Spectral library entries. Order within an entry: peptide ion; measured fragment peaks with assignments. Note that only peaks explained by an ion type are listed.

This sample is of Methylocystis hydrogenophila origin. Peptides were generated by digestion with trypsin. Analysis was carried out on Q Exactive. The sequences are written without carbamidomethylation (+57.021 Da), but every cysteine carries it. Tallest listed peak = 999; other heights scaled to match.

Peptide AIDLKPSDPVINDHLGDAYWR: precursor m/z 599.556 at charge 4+
169.134/148 [PV-CO internal], 175.119/127 [y1], 185.129/253 [b2], 197.129/112 [PV internal], 201.123/221 [ID-CO internal], 229.119/84 [ID internal]
300.119/193 [PSD internal], 300.155/230 [b3], 428.215/85 [KPSD internal], 480.219/83 [INDH internal], 496.239/97 [PSDPV internal], 509.250/161 [y8(2+)]
595.299/359 [y4], 618.965/76 [y16(3+)], 623.784/180 [y10(2+)], 661.663/129 [y17(3+)], 680.326/537 [y11(2+)], 710.324/81 [y5]
729.860/135 [y12(2+)], 737.701/109 [y19(3+)], 767.348/708 [y6], 778.386/755 [y13(2+)], 835.904/81 [y14(2+)], 840.447/330 [b8]
879.415/101 [y15(2+)], 880.429/441 [y7], 918.937/86 [y16-H2O(2+)], 919.434/145 [y16-NH3(2+)], 927.942/999 [y16(2+)], 1017.489/228 [y8]
1132.521/134 [y9], 1246.562/271 [y10], 1359.647/149 [y11]
Est. probability: 99%

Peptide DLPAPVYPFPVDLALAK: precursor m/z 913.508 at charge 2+
136.076/39 [Y immonium], 141.102/122 [PA-CO internal], 169.097/250 [PA internal], 169.134/186 [PV-CO internal], 197.129/364 [PV internal], 201.124/126 [a2]
229.118/122 [b2], 266.150/68 [PAP internal], 326.171/274 [b3], 360.192/283 [PVY internal], 365.219/180 [PAPV internal], 369.212/37 [a4]
397.207/79 [b4], 402.270/33 [y4], 515.355/67 [y5], 528.282/136 [PAPVY internal], 535.815/48 [y10(2+)], 556.275/31 [PFPVD internal]
604.313/41 [PVYPF internal], 617.348/236 [y11(2+)], 715.408/245 [y13(2+)], 799.453/68 [y15(2+)], 826.504/228 [y8], 973.574/71 [y9]
1070.625/999 [y10], 1233.689/375 [y11], 1332.764/48 [y12], 1429.810/417 [y13], 1500.847/54 [y14]
Est. probability: 99%

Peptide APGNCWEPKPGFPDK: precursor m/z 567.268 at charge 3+
120.081/109 [F immonium], 129.102/573 [y1-H2O], 130.086/170 [y1-NH3], 141.102/268 [a2], 147.113/248 [y1], 155.081/116 [PG internal]
159.092/80 [W immonium], 169.097/153 [b2], 226.155/495 [PK internal], 262.140/77 [y2], 269.124/86 [PGN internal], 330.671/164 [y6(2+)]
359.192/423 [y3], 429.155/86 [PGNC internal], 443.245/168 [y8(2+)], 514.229/84 [PGFPD internal], 527.297/148 [PKPGF internal], 543.589/999 [y14(3+)]
660.335/934 [y6], 680.821/87 [y11(2+)], 737.840/80 [y12(2+)], 744.276/242 [PGNCWE internal], 766.353/344 [y13(2+)], 814.880/162 [y14(2+)]
885.483/378 [y8], 1014.523/70 [y9]
Est. probability: 99%

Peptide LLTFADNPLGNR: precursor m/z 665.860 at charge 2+
120.081/195 [F immonium], 175.119/120 [y1], 199.180/999 [a2], 215.139/95 [LT internal], 221.128/460 [TF-CO internal], 227.175/604 [b2]
231.113/165 [TF-H2O internal], 249.123/233 [TF internal], 310.212/207 [b3-H2O], 320.161/103 [TFA internal], 328.223/222 [b3], 346.183/202 [y3]
556.320/640 [y5], 656.854/120 [parent-H2O(2+)], 670.363/509 [y6], 785.390/564 [y7], 856.427/863 [y8], 1003.495/551 [y9]
1104.543/907 [y10]
Est. probability: 99%